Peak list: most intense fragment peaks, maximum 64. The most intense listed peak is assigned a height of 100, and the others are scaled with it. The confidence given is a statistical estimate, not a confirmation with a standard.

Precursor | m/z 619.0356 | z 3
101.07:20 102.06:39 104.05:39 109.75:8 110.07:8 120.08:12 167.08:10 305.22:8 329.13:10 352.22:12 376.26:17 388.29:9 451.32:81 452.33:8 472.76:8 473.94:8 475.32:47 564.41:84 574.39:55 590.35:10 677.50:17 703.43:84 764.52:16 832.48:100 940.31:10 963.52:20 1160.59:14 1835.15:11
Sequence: (+304.21)-AVVEEMQSLLK(+304.21)
Assignment confidence: 0.99
Monoisotopic mass: 1854.0782 Da
Share of listed intensity explained: 82%
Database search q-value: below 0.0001
Source protein: Transducin beta-like protein 2 (Tbl2, Q9R099)
Location: 402-412
Species: Mus musculus
Measured neutral mass: 1854.085 Da
Matched peaks:
* 832.48 = b5
* 564.41 = y2
* 703.43 = b4
* 451.32 = y1
* 574.39 = b3
* 475.32 = b2
* 102.06 = E immonium
* 104.05 = M immonium
* 963.52 = b6
* 101.07 = Q immonium
* 677.50 = y3
* 376.26 = b1
* 764.52 = y4
* 305.22 = cleaved tag

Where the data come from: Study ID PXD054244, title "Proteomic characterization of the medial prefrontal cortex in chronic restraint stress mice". Sampled organism(s): Mus musculus. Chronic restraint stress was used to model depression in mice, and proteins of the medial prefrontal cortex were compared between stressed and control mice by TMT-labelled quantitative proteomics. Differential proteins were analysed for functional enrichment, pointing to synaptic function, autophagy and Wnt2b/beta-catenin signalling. Medial prefrontal cortex lysed in SDS buffer with protease inhibitors, reduced with DTT, alkylated with iodoacetamide, acetone precipitated, digested, TMT labelled; LC-MS/MS on Orbitrap Fusion Lumos. Recorded for this sample: material: medial prefrontal cortex. enzyme=trypsin. MS used: Orbitrap Fusion Lumos.